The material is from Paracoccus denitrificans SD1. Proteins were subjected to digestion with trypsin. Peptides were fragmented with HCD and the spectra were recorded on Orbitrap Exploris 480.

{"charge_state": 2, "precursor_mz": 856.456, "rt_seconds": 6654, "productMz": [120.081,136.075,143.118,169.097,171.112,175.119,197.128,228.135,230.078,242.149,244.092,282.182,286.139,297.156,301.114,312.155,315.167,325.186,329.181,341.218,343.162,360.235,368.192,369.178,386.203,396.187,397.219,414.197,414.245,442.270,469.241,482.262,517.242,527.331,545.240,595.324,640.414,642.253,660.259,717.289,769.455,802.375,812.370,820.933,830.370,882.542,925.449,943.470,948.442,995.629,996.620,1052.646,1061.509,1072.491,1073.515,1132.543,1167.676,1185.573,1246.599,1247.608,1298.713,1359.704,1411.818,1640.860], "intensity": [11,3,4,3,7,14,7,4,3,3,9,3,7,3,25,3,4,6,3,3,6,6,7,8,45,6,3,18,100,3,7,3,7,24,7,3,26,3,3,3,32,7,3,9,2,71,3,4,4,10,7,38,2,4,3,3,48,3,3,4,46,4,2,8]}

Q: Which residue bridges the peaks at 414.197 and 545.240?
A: It works out to 131.043, which fits methionine (M) (residue mass 131.040).

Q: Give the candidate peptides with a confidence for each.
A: AGN[+0.9840]GLMDGILELIPAAR - 0.98

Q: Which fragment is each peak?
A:
- y1, 175.119
- y4, 414.245
- y5, 527.331
- y6, 640.414
- y7, 769.455
- y8, 882.542
- y9, 995.629
- y10, 1052.646
- y11, 1167.676
- y12, 1298.713
- y13, 1411.818
- y16, 1640.860
- y16^2, 820.933
- b3, 244.092
- b4, 301.114
- b5, 414.197
- b6, 545.240
- b7, 660.259
- b8, 717.289
- b9, 830.370
- b10, 943.470
- b11, 1072.491
- b12, 1185.573
- y4-NH3, 397.219
- b5-H2O, 396.187
- b7-H2O, 642.253
- b9-H2O, 812.370
- b10-H2O, 925.449
- a5, 386.203
- a6, 517.242
- a9, 802.375
- internal-GL-CO, 143.118
- internal-PA, 169.097
- internal-GL, 171.112
- internal-GN[+0.9840]G, 230.078
- internal-IPA, 282.182
- internal-N[+0.9840]GL, 286.139
- internal-GN[+0.9840]GL, 343.162

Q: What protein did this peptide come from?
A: Uracil phosphoribosyltransferase (upp, A1B467), residues 82 to 98.

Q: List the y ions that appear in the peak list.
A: y1, y4, y5, y6, y7, y8, y9, y10, y11, y12, y13 and y16.